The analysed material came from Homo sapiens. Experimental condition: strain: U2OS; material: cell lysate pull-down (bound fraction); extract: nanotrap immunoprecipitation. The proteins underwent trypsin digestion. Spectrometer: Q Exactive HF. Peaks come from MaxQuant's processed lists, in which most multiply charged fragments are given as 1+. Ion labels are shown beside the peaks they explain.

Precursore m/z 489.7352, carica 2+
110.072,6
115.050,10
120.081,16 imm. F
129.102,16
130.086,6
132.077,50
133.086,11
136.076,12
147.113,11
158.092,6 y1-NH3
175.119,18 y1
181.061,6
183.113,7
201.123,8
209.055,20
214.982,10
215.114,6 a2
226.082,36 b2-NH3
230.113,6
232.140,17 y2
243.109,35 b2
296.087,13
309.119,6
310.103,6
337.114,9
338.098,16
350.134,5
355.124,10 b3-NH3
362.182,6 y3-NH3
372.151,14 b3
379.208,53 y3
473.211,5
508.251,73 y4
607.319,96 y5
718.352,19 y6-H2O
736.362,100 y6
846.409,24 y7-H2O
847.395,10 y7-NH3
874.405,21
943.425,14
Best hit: NQEVEFGR, 99%
PTMs: none | Precursor error: -0.8 ppm | Explained intensity: 66% | Cleavages seen: 6 of 7 | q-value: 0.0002 | Protein: Iron-responsive element-binding protein 2 (IREB2, P48200) | Position in protein: 217-224 | Neutral mass: 977.456 Da